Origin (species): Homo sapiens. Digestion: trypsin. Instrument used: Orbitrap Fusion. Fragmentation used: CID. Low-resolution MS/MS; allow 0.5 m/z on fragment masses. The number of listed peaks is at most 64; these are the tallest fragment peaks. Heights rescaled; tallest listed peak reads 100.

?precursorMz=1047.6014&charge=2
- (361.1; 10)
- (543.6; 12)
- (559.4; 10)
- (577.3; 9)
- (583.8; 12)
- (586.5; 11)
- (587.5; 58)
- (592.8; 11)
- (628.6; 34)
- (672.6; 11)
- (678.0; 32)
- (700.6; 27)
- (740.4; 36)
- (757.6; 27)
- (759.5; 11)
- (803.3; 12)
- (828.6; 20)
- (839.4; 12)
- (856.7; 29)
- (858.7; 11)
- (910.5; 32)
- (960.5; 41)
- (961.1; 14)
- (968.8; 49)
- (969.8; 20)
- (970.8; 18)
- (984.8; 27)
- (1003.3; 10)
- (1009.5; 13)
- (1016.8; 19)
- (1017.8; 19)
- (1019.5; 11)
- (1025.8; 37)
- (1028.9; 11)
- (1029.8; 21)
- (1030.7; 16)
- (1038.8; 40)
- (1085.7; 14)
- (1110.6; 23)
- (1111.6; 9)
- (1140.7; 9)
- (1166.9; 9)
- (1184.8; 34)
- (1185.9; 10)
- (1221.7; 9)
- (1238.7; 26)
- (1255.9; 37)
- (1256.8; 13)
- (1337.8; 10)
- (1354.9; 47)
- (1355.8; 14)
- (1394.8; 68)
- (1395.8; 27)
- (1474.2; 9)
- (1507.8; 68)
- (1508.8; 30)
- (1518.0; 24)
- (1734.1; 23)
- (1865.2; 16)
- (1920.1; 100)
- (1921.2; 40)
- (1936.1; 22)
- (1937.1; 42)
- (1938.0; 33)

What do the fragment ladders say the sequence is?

A neutral mass of 2093.188 Da follows from the precursor at m/z 1047.6014 with charge 2+.

With water plus a proton (19.018) as the starting point, the y ladder from the C-terminus reads:
y? 361.1: +342.1 = a gap (could be R + W, in either order)
y? 577.3: +216.2 = a gap (could be D + T, or E + S, in either order)
y? 740.4: +163.1 = Y
y? 839.4: +99.0 = V
y? 910.5: +71.1 = A
y? 1009.5: +99.0 = V
y? 1110.6: +101.1 = T
y? 1238.7: +128.1 = Q
y? 1337.8: +99.1 = V
y? 1394.8: +57.0 = G
y? 1507.8: +113.0 = L/I
Between the last y ion and the whole peptide (MH+): 586.4 = K(+229.16) with the terminal +229.16

The b series goes from the N-terminus, and its starting value is a proton (1.007):
b1 587.5: +586.5 = K(+229.16) with the terminal +229.16
b2 700.6: +113.1 = L/I
b3 757.6: +57.0 = G
b4 856.7: +99.1 = V
b5 984.8: +128.1 = Q
b6 1085.7: +100.9 = T
b7 1184.8: +99.1 = V
b8 1255.9: +71.1 = A
b9 1354.9: +99.0 = V
b10 1518.0: +163.1 = Y
b12 1734.1: +216.1 = a gap (could be D + T, or E + S, in either order)
b? 1920.1: +186.0 = a gap (could be W, or A + D, or E + G, or S + V, in either order)
Beyond the last b ion, up to the whole peptide (MH+, less water): 156.1 = R

That gives [+229.1629]-K[+229.1629]LGVQTVAVY(216.1 Da)(186.0 Da)R; these steps do not settle the rest. L is written for L/I.

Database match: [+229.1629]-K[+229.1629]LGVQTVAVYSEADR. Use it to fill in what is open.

Gap 216.1 -> SE (216.075)
Gap 186.0 -> AD (186.064)
Peptide mass: 2093.189 Da (calculated).

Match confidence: 99%
Fragment assignments: 361.1 (y3), 559.4 (a1), 577.3 (y5), 587.5 (b1), 628.6 (b8 2+), 672.6 (a2), 678.0 (b9 2+), 700.6 (b2), 740.4 (y6), 757.6 (b3), 759.5 (b10 2+), 828.6 (a4), 839.4 (y7), 856.7 (b4), 910.5 (y8), 960.5 (b14 2+), 984.8 (b5), 1009.5 (y9), 1038.8 (parent-H2O 2+), 1085.7 (b6), 1110.6 (y10), 1111.6 (y10 M+1), 1166.9 (b7-H2O), 1184.8 (b7), 1185.9 (b7 M+1), 1221.7 (y11-NH3), 1238.7 (y11), 1255.9 (b8), 1256.8 (b8 M+1), 1337.8 (y12), 1354.9 (b9), 1355.8 (b9 M+1), 1394.8 (y13), 1395.8 (y13 M+1), 1507.8 (y14), 1508.8 (y14 M+1), 1518.0 (b10), 1734.1 (b12), 1920.1 (b14), 1921.2 (b14 M+1)